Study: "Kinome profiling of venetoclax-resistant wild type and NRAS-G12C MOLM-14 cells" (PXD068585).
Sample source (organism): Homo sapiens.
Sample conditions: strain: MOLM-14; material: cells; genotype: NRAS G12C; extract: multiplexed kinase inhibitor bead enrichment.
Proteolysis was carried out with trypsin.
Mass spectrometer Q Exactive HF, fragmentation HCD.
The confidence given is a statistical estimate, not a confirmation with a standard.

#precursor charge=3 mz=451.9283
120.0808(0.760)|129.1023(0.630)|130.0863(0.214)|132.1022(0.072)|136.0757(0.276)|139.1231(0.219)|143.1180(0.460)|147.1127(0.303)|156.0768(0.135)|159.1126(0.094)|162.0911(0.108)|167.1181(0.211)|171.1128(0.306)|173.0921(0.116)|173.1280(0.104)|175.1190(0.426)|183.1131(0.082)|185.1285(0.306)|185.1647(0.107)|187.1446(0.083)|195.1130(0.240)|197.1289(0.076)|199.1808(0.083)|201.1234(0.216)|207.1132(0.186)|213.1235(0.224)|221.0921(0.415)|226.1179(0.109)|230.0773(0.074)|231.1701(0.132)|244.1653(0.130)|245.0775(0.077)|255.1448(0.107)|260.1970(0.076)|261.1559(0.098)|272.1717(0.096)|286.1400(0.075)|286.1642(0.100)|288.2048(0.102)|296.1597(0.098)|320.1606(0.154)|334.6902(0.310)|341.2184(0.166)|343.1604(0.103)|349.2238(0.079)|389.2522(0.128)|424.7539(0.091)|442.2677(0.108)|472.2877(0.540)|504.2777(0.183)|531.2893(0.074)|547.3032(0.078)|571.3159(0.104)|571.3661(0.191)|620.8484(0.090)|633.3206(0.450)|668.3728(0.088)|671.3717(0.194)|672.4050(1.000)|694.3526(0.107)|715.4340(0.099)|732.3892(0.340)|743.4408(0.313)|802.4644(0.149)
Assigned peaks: 129.1023 y1-H2O, 143.1180 a2, 171.1128 b2, 147.1127 y1, 130.0863 y1-NH3, 671.3717 y6, 343.1604 b4, 261.1559 y2, 620.8484 y12²⁺, 286.1400 b3
Likeliest peptide: IGDGLVKPEALNK
Assignment confidence: 85%
Error: -2.4 ppm | Bond coverage: 7 of 12 | Source protein: Serine/threonine-protein kinase mTOR (MTOR, P42345) | Protein positions: 2483-2495